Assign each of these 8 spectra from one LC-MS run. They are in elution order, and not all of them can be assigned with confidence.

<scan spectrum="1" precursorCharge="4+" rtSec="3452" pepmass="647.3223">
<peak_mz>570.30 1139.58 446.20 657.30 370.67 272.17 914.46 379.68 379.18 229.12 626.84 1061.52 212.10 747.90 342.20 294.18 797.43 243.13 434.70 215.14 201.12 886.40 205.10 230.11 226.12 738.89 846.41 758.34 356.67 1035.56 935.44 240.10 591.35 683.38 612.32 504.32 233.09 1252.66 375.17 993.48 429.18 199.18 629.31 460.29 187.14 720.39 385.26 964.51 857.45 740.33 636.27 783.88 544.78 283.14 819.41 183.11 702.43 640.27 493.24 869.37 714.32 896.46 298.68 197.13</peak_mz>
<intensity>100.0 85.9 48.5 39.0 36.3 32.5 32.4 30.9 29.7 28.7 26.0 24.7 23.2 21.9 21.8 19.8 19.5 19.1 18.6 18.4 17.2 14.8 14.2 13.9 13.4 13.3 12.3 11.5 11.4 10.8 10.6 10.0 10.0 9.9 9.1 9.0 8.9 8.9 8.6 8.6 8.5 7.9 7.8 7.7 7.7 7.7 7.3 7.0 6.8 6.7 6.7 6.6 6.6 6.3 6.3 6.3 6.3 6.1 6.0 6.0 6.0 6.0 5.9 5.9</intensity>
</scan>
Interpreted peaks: 570.30 (y(10)++), 1139.58 (y(10)), 446.20 (int(YAPN)), 626.84 (y(11)++), 747.90 (y(13)++), 342.20 (int(VEI)), 294.18 (y(2)), 797.43 (y(14)++), 738.89 (y(13)-H2O++), 591.35 (y(5)), 683.38 (y(12)++), 504.32 (y(4)), 1252.66 (y(11)), 720.39 (y(6)), 857.45 (y(7)), 636.27 (int(PQGHES)), 283.14 (int(APN)), 896.46 (y(8)-H2O)
Best hit: [Carbamyl]-M[Oxidation]QYAPNTQVEILPQGHESPIFK
Confidence in the match: 0.99
Other possibilities: none in contention
Theoretical neutral mass: 2585.2584 Da
Protein: Macrophage-capping protein (CAPG, P40121)
Protein positions: 320-341

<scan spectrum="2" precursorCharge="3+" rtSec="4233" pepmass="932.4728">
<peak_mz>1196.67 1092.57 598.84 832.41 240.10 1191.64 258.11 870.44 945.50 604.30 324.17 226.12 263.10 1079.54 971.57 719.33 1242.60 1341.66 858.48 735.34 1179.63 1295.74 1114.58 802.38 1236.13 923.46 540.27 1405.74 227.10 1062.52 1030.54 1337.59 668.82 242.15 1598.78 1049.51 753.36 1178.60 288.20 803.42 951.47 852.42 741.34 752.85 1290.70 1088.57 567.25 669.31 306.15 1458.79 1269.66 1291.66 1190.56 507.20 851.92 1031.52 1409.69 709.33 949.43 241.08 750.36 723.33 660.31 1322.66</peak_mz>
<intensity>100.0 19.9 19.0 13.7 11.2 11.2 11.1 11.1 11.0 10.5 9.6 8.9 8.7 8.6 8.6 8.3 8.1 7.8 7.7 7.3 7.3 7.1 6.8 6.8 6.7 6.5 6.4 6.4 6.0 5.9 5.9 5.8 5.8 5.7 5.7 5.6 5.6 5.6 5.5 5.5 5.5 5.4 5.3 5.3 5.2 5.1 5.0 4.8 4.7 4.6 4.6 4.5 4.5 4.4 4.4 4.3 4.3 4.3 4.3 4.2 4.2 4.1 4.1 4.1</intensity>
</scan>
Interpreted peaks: 1196.67 (y(10)), 1092.57 (y(18)++), 598.84 (y(10)++), 240.10 (b(2)-H2O), 258.11 (b(2)), 226.12 (int(QP)), 858.48 (y(7)), 1295.74 (y(11)), 227.10 (int(PE)), 1062.52 (b(9)-H2O), 242.15 (int(LQ)), 288.20 (y(2)), 741.34 (b(6)), 669.31 (b(11)++), 1458.79 (y(12)), 1269.66 (y(21)++), 1190.56 (b(10)-H2O), 949.43 (b(8)-H2O), 241.08 (b(2)-NH3), 723.33 (b(6)-H2O), 660.31 (b(11)-H2O++)
Best hit: EQPEKEPELQQ[Deamidated]YVPQLQNNTILR
Confidence in the match: 0.65
Other possibilities: EQPEKEPELQQYVPQLQNNTILR at M+1, 0.10; EQPEKEPELQ[Deamidated]QYVPQLQNNTILR, 0.10
Protein: Eukaryotic translation initiation factor 3 subunit A (EIF3A, Q14152)
Protein positions: 416-438

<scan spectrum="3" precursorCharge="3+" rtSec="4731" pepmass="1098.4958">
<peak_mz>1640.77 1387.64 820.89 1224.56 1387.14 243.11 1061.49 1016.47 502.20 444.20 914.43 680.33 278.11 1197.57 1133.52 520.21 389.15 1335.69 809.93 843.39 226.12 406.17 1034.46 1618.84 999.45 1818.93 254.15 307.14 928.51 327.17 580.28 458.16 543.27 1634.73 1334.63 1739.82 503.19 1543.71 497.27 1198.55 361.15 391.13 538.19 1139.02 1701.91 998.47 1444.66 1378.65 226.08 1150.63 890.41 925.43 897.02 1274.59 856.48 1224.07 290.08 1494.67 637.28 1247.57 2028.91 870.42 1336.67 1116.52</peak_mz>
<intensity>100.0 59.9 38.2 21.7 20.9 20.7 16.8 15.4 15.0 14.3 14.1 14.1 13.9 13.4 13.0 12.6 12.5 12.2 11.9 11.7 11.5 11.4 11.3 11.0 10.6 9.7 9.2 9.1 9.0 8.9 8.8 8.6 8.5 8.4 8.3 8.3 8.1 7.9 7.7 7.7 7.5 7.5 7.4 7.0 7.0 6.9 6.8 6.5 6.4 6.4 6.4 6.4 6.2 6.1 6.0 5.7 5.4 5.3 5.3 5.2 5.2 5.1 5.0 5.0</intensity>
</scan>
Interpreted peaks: 1640.77 (y(13)), 1387.64 (y(10)), 820.89 (y(13)++), 1224.56 (y(9)), 1387.14 (y(23)++), 243.11 (b(2)), 1061.49 (y(8)), 1016.47 (b(9)), 502.20 (b(4)-H2O), 444.20 (y(3)), 914.43 (y(7)), 680.33 (y(5)), 278.11 (int(NY)), 520.21 (b(4)), 389.15 (b(3)-NH3), 843.39 (y(6)), 226.12 (int(PQ)), 406.17 (b(3)), 999.45 (b(9)-NH3), 254.15 (int(VPG)), 307.14 (y(2)), 327.17 (int(PQT)), 543.27 (y(4)), 1634.73 (b(14)-H2O), 1739.82 (y(14)), 503.19 (b(4)-NH3), 1543.71 (y(12)), 497.27 (int(PQTGI)), 391.13 (int(TC[Carbamidomethyl]E)), 538.19 (int(FTC[Carbamidomethyl]E)), 1139.02 (y(18)++), 998.47 (b(9)-H2O), 1378.65 (y(23)-NH3++), 226.08 (b(2)-NH3), 1274.59 (y(21)++), 1224.07 (y(20)++), 290.08 (int(C[Carbamidomethyl]E)), 1247.57 (b(11)-NH3), 2028.91 (y(16)), 870.42 (y(14)++)
Best hit: QNYNPQTGIFTC[Carbamidomethyl]EVPGVYYFAYHVHC[Carbamidomethyl]K at M+1
Confidence in the match: 0.90
Other possibilities: none in contention
Theoretical neutral mass: 3291.4906 Da
Protein: Collagen alpha-1(VIII) chain (COL8A1, P27658)
Protein positions: 644-670

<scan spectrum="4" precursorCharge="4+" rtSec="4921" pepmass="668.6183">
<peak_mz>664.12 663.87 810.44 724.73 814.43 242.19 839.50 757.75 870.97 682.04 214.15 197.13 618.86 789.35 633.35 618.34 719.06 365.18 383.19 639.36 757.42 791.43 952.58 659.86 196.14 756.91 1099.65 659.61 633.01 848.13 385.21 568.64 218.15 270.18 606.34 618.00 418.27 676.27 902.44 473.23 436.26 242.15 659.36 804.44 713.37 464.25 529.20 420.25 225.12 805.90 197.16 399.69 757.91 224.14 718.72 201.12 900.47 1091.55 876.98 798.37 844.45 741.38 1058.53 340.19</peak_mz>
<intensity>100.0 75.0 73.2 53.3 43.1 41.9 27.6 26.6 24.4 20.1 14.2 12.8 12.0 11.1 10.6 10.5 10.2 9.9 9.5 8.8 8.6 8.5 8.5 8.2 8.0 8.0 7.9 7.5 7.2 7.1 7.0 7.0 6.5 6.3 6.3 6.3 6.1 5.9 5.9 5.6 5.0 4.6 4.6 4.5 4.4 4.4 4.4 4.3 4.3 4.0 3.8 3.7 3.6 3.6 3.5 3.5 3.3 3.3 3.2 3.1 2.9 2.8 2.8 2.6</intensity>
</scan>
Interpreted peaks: 664.12 (p-NH3++++), 663.87 (p-H2O++++), 810.44 (y(21)+++), 724.73 (y(18)+++), 757.75 (y(19)+++), 682.04 (y(17)+++), 214.15 (a(2)), 383.19 (b(4)-NH3), 639.36 (y(16)+++), 791.43 (y(20)+++), 848.13 (y(22)+++), 568.64 (y(14)+++), 606.34 (y(15)+++), 242.15 (b(2)), 225.12 (b(2)-NH3), 224.14 (b(2)-H2O), 201.12 (int(TV))
Best hit: QLGTVQQVISERVTQLTREELSR at M+1
Confidence in the match: 0.90
Other possibilities: none in contention
Theoretical neutral mass: 2669.4460 Da
Protein: Collagen alpha-3(VI) chain (COL6A3, P12111)
Protein positions: 1193-1215

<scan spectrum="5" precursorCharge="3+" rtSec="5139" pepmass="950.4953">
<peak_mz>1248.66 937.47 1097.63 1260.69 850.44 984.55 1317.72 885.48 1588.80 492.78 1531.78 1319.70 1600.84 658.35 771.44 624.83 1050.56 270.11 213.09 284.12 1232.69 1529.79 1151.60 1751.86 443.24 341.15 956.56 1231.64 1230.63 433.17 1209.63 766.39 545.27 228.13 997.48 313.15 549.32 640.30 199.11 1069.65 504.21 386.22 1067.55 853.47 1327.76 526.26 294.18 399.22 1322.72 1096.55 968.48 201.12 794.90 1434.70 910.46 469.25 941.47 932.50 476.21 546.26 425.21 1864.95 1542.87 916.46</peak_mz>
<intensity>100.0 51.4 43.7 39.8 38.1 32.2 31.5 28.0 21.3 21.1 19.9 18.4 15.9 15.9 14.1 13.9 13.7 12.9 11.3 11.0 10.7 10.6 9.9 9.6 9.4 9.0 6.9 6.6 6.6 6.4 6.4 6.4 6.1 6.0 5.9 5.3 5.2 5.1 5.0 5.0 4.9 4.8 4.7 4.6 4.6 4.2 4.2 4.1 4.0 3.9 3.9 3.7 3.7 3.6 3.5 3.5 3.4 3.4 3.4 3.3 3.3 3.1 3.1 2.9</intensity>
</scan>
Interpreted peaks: 1248.66 (y(11)), 937.47 (y(8)), 1097.63 (b(10)), 1260.69 (b(11)), 850.44 (y(7)), 984.55 (b(9)), 1317.72 (b(12)), 885.48 (b(8)), 1588.80 (y(15)), 492.78 (b(9)++), 1531.78 (y(14)), 1319.70 (y(12)), 1600.84 (b(15)), 658.35 (b(6)), 771.44 (b(7)), 624.83 (y(11)++), 1050.56 (y(9)), 270.11 (int(GPD)), 213.09 (int(PD)), 284.12 (int(PDA)), 1232.69 (a(11)), 1529.79 (b(14)), 1151.60 (y(10)), 1751.86 (y(16)), 443.24 (b(8)++), 341.15 (int(GPDA)), 1231.64 (y(11)-NH3), 433.17 (int(YGPD)), 766.39 (y(14)++), 545.27 (b(5)), 228.13 (int(LN)), 549.32 (b(10)++), 640.30 (y(5)), 199.11 (int(PT)), 386.22 (b(7)++), 526.26 (y(4)), 399.22 (int(PTIS)), 201.12 (int(IS)), 794.90 (y(15)++), 469.25 (y(8)++), 425.21 (y(3)), 1864.95 (y(17))
Best hit: RSDSVILNVLYGPDAPTISPLNTSYR at M+1
Confidence in the match: 0.90
Other possibilities: none in contention
Theoretical neutral mass: 2847.4767 Da
Protein: Cell adhesion molecule CEACAM5 (CEACAM5, P06731)
Protein positions: 225-250

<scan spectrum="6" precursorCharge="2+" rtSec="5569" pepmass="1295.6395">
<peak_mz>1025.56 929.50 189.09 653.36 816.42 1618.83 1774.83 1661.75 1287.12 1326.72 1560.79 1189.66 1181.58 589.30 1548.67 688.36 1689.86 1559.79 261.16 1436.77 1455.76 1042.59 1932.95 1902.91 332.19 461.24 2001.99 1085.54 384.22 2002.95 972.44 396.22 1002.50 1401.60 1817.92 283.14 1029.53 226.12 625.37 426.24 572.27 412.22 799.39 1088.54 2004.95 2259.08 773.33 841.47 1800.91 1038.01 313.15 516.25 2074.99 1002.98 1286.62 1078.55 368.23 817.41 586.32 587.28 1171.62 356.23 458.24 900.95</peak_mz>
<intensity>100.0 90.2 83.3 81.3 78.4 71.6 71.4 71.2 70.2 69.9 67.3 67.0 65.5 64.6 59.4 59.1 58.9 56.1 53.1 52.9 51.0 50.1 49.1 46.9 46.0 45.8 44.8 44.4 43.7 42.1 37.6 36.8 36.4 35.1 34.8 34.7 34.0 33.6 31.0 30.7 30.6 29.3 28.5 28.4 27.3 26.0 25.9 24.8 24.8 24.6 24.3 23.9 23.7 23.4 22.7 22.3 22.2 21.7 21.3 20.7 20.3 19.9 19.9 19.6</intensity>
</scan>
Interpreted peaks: 1025.56 (y(9)-NH3), 929.50 (y(8)), 816.42 (y(7)), 1618.83 (y(13)), 1774.83 (b(15)), 1661.75 (b(14)), 1287.12 (p-NH3++), 1326.72 (y(11)), 1189.66 (y(10)), 1181.58 (y(20)++), 589.30 (y(5)), 1548.67 (b(13)), 688.36 (y(6)), 1689.86 (y(14)), 261.16 (y(2)), 1455.76 (y(12)), 1042.59 (y(9)), 1932.95 (y(16)), 1902.91 (b(16)), 332.19 (y(3)), 461.24 (y(4)), 2001.99 (b(17)), 972.44 (b(9)), 1002.50 (y(17)++), 1401.60 (b(12)), 1817.92 (y(15)), 572.27 (y(5)-NH3), 799.39 (y(7)-NH3), 1088.54 (y(19)++), 2259.08 (b(19)), 773.33 (b(7)), 1800.91 (y(15)-NH3), 1038.01 (y(18)++), 516.25 (b(4)), 2074.99 (y(18)), 1286.62 (p-H2O++), 587.28 (b(5)), 900.95 (y(15)-NH3++)
Best hit: LN[Deamidated]WTAADQAYEHFIIQVQEANK
Confidence in the match: 0.90
Other possibilities: none in contention
Theoretical neutral mass: 2589.2500 Da
Protein: Tenascin (TNC, P24821)
Protein positions: 1092-1113

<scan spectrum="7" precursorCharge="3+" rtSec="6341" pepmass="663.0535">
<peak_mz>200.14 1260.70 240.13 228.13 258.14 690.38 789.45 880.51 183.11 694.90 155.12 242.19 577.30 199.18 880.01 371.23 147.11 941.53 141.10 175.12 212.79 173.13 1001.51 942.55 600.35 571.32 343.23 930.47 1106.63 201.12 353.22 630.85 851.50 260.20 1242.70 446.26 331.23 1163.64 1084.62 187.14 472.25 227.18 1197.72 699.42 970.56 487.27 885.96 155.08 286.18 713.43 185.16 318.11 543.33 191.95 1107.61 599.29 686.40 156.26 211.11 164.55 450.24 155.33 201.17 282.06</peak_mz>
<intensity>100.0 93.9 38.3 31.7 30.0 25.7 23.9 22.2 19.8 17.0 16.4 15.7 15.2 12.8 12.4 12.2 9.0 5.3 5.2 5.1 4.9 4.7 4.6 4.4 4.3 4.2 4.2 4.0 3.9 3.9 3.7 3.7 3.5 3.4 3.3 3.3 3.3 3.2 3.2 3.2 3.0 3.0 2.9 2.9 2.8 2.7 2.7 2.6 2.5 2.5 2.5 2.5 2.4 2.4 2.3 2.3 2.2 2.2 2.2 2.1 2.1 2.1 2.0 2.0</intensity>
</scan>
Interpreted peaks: 200.14 (a(2)), 1260.70 (y(12)), 240.13 (int(LGS-H2O)), 228.13 (b(2)), 258.14 (int(LGS)), 690.38 (y(6)), 789.45 (y(7)), 880.51 (b(9)), 183.11 (int(SL-H2O)), 694.90 (y(13)++), 242.19 (y(2)-H2O), 577.30 (y(5)), 199.18 (int(LL-CO)), 880.01 (y(17)++), 371.23 (int(LGSL)), 147.11 (y(1)), 173.13 (int(SL-CO)), 571.32 (int(PGGFLV)), 1106.63 (y(10)), 201.12 (int(SL)), 630.85 (y(12)++), 851.50 (y(16)++), 260.20 (y(2)), 1242.70 (y(12)-H2O), 446.26 (y(4)), 331.23 (y(3)), 1163.64 (y(11)), 1084.62 (b(11)), 472.25 (int(PGGFL)), 227.18 (int(LL)), 155.08 (int(PG)), 318.11 (int(MDA)), 686.40 (y(13)-NH3++), 211.11 (b(2)-NH3)
Best hit: NLGSLLKPGGFLVIMDALK at M+1
Confidence in the match: 0.90
Other possibilities: none in contention
Theoretical neutral mass: 1985.1384 Da
Protein: Nicotinamide N-methyltransferase (NNMT, P40261)
Protein positions: 182-200

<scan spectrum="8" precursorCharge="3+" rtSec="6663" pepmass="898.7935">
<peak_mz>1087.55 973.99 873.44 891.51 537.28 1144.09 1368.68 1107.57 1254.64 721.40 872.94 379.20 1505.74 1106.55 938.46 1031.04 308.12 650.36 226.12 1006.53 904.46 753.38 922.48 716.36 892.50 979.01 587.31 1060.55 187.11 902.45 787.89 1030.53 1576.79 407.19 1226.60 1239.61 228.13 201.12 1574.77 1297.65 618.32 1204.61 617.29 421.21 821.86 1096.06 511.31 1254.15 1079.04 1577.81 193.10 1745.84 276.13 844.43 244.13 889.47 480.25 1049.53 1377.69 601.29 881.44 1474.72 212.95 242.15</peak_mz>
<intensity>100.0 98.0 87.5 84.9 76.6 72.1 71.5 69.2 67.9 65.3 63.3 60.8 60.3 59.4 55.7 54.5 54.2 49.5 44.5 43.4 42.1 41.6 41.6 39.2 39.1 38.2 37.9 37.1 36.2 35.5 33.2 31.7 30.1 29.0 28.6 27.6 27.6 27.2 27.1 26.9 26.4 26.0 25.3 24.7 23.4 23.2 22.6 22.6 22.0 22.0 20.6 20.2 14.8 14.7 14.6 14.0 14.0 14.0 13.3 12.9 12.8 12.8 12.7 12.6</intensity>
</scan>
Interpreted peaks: 1087.55 (y(21)++), 973.99 (y(19)++), 891.51 (y(9)), 537.28 (y(5)), 1144.09 (y(22)++), 1368.68 (y(13)), 1107.57 (y(11)), 1254.64 (y(12)), 721.40 (y(7)), 379.20 (a(4)), 1505.74 (y(14)), 938.46 (y(18)++), 1031.04 (y(20)++ 13C), 308.12 (int(SGY)), 650.36 (y(6)), 226.12 (b(3)-H2O), 1006.53 (y(10)), 753.38 (y(14)++), 187.11 (b(2)), 1030.53 (y(20)++), 1576.79 (y(15)), 407.19 (b(4)), 228.13 (int(LN)), 1297.65 (y(25)++), 617.29 (b(6)-NH3), 421.21 (int(SGYL)), 1254.15 (y(24)++), 1079.04 (b(21)++), 844.43 (b(16)++), 244.13 (b(3)), 889.47 (b(9)), 480.25 (y(4)), 242.15 (int(GLA))
Best hit: VSGYLNLAADLAHNFTDGLAIGASFR at M+1
Confidence in the match: 0.90
Other possibilities: none in contention
Theoretical neutral mass: 2692.3609 Da
Protein: Zinc transporter SLC39A7 (SLC39A7, Q92504)
Protein positions: 317-342

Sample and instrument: The material is from Homo sapiens. Conditions of this sample: material: lung tissue; clinical group: lung adenocarcinoma tumor; method: nanoLC-MS/MS, Q Exactive Plus, data-dependent, label-free. Protease for the digest: trypsin. Tandem mass spectra were obtained by HCD.